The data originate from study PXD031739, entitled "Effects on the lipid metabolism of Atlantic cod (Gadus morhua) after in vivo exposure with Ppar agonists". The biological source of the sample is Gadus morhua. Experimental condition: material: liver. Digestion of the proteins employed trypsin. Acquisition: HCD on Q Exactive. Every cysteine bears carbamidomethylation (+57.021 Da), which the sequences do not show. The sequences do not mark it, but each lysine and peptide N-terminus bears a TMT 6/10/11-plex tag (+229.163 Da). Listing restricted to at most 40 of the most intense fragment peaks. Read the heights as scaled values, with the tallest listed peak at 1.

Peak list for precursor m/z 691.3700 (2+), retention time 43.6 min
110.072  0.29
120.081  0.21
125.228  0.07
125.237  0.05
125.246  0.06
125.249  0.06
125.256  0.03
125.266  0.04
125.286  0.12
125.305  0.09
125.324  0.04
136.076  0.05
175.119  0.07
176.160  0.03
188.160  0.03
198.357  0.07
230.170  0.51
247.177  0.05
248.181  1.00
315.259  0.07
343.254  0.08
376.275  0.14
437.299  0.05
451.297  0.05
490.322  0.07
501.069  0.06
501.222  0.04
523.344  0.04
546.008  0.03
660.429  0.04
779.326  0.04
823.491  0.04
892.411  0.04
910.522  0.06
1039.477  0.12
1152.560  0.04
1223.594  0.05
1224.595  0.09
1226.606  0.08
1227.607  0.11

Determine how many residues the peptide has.
9 residues.

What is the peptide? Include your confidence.
IFLGYSHCR (90%)

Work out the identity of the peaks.
110.07 = imm H; 120.08 = imm F; 136.08 = imm Y; 175.12 = y1+; 230.17 = whole tag; 315.26 = a1+; 343.25 = b1+; 490.32 = b2+; 660.43 = b4+; 779.33 = y6+; 823.49 = b5+; 892.41 = y7+; 910.52 = b6+; 1039.48 = y8+